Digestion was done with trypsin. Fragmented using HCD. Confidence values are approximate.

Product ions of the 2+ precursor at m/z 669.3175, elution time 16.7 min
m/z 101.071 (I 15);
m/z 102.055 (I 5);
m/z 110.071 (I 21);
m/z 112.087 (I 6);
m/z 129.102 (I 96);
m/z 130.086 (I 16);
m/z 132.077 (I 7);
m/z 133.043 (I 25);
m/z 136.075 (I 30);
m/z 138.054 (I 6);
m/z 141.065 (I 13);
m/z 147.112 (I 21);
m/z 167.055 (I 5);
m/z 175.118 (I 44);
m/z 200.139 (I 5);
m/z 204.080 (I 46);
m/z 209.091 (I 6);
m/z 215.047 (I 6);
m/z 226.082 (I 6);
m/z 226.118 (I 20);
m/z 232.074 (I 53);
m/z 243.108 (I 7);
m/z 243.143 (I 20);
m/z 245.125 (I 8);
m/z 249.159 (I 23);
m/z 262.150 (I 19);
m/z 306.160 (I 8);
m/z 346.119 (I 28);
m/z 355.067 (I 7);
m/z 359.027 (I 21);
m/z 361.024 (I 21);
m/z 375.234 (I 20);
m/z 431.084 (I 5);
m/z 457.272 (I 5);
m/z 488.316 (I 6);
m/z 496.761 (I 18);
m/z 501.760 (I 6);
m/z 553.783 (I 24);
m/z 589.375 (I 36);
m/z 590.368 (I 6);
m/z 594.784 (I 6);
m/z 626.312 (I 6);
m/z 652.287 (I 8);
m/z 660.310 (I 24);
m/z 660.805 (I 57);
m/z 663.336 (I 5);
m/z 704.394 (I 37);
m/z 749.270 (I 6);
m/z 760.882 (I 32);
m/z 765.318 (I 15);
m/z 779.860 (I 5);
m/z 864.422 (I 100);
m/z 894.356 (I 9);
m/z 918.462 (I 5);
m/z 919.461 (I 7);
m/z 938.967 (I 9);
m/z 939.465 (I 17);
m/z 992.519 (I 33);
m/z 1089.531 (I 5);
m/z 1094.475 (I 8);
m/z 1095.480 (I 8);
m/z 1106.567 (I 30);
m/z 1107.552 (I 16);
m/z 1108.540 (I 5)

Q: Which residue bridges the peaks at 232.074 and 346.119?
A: It works out to 114.045, which fits asparagine (N) (residue mass 114.043).

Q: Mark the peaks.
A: y7 = 864.422, prec-NH3++ = 660.805, b2 = 232.074, a2 = 204.080, y1 = 175.118, y6 = 704.394, y8 = 992.519, y9 = 1106.567, b3 = 346.119, a1 = 133.043, prec-H2O++ = 660.310, y9++ = 553.783, y3 = 375.234, internal NK = 243.143, y2 = 262.150, y8++ = 496.761, y2-NH3 = 245.125, y4 = 488.316, R-NH3 immonium = 112.087, b6 = 749.270, y9-NH3 = 1089.531

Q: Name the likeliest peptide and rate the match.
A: C(+57.02)ANKC(+57.02)DTLLSR
Confidence: 0.99
Not ruled out: none